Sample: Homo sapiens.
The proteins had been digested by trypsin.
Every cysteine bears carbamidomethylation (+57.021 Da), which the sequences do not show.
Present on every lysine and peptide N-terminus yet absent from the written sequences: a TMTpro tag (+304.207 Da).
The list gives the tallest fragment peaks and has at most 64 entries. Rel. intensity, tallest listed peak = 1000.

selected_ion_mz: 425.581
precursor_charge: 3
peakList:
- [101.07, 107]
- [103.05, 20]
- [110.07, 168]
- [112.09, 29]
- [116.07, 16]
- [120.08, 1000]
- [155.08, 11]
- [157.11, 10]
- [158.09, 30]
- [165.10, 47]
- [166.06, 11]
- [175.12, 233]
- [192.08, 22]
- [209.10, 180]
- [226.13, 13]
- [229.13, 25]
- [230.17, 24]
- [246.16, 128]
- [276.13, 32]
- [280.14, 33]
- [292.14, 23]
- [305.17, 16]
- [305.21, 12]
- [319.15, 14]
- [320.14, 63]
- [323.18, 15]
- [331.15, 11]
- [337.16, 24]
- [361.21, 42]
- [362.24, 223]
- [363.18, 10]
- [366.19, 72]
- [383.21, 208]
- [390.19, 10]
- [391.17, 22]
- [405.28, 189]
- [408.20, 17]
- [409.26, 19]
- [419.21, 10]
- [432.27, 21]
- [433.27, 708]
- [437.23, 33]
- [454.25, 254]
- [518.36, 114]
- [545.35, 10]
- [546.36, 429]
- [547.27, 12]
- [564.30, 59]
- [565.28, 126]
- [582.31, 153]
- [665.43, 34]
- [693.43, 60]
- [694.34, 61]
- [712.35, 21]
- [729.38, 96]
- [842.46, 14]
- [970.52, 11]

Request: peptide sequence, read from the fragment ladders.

The 3+ precursor ion, m/z 425.581, has neutral mass 1273.721 Da.

From a start of water plus a proton (19.018), the y ions read from the C-terminal end:
y1 175.12: +156.10 = R
y2 246.16: +71.04 = A
y3 383.21: +137.05 = H
y4 454.25: +71.04 = A
y5 582.31: +128.06 = Q
y6 729.38: +147.07 = F
y7 842.46: +113.08 = L/I
The gap from the last y ion to the whole peptide (MH+) is 432.27, which corresponds to perhaps Q, or A + G, after taking off the terminal +304.21 (order unknown)

In the b series, reading runs from the N-terminus and begins at a proton (1.007):
b1 362.24: +361.23 = G with the terminal +304.21
b2 433.27: +71.03 = A
b3 546.36: +113.09 = L/I
b4 693.43: +147.07 = F

GALFQAHAR, calculated mass 1273.722 Da, is the peptide that was matched. Note that the steps do not separate L from I.

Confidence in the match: 0.99
Interpreted peaks: immonium Q at 101.07, immonium H at 110.07, immonium R-NH3 at 112.09, immonium F at 120.08, y1-H2O at 157.11, y1-NH3 at 158.09, y1 at 175.12, internal AH at 209.10, y2-NH3 at 229.13, y2 at 246.16, internal FQ at 276.13, internal AHA at 280.14, y8³⁺ at 305.17, tag ion at 305.21, internal QAH at 337.16, b1 at 362.24, y3-NH3 at 366.19, y3 at 383.21, a2 at 405.28, internal QAHA at 408.20, b2 at 433.27, y4-NH3 at 437.23, y4 at 454.25, a3 at 518.36, b3 at 546.36, y5-NH3 at 565.28, y5 at 582.31, a4 at 665.43, b4 at 693.43, y6-NH3 at 712.35, y6 at 729.38, y7 at 842.46